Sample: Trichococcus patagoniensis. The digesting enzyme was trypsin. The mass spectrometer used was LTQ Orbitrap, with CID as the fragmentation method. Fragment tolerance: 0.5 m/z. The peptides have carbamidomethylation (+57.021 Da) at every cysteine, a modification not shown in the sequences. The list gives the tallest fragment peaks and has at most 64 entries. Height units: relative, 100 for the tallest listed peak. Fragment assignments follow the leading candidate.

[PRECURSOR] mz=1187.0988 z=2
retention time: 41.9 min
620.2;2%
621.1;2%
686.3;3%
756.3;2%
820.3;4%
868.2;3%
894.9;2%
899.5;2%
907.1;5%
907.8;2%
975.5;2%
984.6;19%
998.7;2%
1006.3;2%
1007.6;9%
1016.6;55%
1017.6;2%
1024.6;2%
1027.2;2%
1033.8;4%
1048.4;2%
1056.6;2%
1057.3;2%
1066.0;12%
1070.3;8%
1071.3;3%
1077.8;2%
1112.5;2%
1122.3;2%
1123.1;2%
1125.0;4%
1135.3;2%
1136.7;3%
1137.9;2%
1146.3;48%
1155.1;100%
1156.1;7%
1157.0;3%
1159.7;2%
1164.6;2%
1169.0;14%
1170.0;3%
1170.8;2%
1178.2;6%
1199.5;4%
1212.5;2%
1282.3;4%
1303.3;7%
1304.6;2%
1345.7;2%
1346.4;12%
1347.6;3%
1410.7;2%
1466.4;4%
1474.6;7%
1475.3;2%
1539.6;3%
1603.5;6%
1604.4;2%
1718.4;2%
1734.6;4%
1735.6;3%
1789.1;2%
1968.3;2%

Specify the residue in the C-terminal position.
Lysine, K.

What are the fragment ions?
620.2 y5
820.3 y7
907.1 y8
1070.3 y9
1199.5 y10
1346.4 y11
1474.6 y12
1603.5 y13
1734.6 y14
1016.6 y17++
1066.0 y18++
1303.3 b11
1466.4 b12
1007.6 y17-H2O++
1071.3 y9 13C
1604.4 y13 13C

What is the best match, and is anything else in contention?
1. EIVPSLMEKFEYSSIM(ox)QTPK, probability 0.99

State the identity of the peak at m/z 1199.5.
m/z 1199.5 = y10; the last 10 residues (EYSSIMQTPK), charge 1+.

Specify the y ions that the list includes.
y5, y7, y8, y9, y10, y11, y12, y13, y14, y17 and y18.

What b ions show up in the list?
b11 and b12.